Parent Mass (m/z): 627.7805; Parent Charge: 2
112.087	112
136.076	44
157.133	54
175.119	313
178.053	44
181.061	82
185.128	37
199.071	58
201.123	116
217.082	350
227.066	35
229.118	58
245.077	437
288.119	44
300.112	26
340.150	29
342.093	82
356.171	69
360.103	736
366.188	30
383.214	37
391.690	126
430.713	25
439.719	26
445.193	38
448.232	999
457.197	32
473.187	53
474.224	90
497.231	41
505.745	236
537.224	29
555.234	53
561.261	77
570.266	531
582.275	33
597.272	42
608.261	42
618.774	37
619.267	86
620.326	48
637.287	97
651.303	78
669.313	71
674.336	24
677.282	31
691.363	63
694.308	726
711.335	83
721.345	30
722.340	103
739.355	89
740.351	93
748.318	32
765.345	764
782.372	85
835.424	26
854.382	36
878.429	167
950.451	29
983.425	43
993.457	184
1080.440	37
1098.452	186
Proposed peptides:
1. DEDLAGYC[Carbamidomethyl]RR (prob. 99%)
Modifications: carbamidomethylation on C8; Error: +0.4 ppm; Neutral mass: 1253.546 Da; Stretches of unproven order: G6-R9
Fragment assignments: 175.119 = y1 | 711.335 = y5 | 356.171 = y5^2+ | 782.372 = y6 | 391.690 = y6^2+ | 448.232 = y7^2+ | 505.745 = y8^2+ | 570.266 = y9^2+ | 245.077 = b2 | 360.103 = b3 | 473.187 = b4 | 1080.440 = b9 | 474.224 = y3-NH3 | 637.287 = y4-NH3 | 694.308 = y5-NH3 | 765.345 = y6-NH3 | 878.429 = y7-NH3 | 439.719 = y7-NH3^2+ | 993.457 = y8-NH3 | 497.231 = y8-NH3^2+ | 561.261 = y9-H2O^2+ | 227.066 = b2-H2O | 342.093 = b3-H2O | 217.082 = a2 | 445.193 = a4 | 618.774 = precursor-H2O^2+ | 619.267 = precursor-NH3^2+ | 157.133 = internal LA-CO | 185.128 = internal LA | 201.123 = internal DL-CO | 229.118 = internal DL | 537.224 = internal GYC[Carbamidomethyl]R | 112.087 = Imm-R-NH3 | 136.076 = Imm-Y

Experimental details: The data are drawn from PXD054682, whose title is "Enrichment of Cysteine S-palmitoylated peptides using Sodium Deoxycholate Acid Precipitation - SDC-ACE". The study's record names Acyrthosiphon pisum and Mus musculus. Sample conditions: material: tissue membrane protein fraction (pooled TMT mix of six tissues); tmt channels: kidney, heart, brain, liver, brown adipose tissue, white adipose tissue (2 replicates each), tissue mixture; extract: SDC-ACE enriched de-palmitoylated peptides; method: TMTpro labelling, high pH RP fractionation, Orbitrap Exploris 480, HCD; fraction: high pH fraction 02. Digest: trypsin. Fragmentation: HCD.